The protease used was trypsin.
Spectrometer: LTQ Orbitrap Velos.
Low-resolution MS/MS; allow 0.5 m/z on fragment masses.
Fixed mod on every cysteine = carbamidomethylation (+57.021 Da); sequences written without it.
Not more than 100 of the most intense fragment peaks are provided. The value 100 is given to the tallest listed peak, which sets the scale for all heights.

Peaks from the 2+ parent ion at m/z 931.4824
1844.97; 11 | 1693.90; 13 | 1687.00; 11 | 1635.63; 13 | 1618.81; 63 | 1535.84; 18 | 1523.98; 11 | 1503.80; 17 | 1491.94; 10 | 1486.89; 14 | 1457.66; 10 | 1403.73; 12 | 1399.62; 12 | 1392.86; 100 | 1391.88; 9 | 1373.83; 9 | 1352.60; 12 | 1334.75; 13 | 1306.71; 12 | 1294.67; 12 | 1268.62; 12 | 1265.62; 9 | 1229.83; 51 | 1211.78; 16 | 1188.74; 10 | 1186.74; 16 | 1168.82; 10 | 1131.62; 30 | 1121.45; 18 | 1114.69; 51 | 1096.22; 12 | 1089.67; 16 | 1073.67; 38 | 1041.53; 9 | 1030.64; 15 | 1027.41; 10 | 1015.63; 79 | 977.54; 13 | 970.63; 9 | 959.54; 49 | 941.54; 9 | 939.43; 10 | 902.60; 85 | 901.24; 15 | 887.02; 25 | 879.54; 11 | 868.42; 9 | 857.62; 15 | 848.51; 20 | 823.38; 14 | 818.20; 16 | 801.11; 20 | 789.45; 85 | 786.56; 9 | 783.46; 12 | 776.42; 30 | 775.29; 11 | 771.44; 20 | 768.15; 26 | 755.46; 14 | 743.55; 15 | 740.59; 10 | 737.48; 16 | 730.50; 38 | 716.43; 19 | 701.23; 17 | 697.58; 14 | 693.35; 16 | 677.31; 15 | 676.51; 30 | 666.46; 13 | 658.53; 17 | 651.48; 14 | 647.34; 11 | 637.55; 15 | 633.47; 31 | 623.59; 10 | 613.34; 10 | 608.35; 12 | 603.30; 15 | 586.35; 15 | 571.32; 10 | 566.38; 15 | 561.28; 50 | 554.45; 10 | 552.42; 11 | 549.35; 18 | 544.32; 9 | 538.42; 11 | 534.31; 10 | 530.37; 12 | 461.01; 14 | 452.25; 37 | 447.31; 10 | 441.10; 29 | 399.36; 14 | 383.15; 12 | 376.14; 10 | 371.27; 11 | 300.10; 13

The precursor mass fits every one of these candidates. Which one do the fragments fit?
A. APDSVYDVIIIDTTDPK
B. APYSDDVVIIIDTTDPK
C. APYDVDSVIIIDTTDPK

APDSVYDVIIIDTTDPK, listed as A.

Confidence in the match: 99%
Fragment ions: 371.27 b4+, 544.32 y5-NH3+, 561.28 y5+, 633.47 b6+, 676.51 y6+, 677.31 y6+ iso1, 730.50 b7-H2O+, 771.44 y7-H2O+, 789.45 y7+, 902.60 y8+, 1015.63 y9+, 1073.67 b10+, 1114.69 y10+, 1168.82 b11-H2O+, 1186.74 b11+, 1211.78 y11-H2O+, 1229.83 y11+, 1392.86 y12+, 1491.94 y13+, 1503.80 b14+, 1618.81 b15+, 1693.90 y15+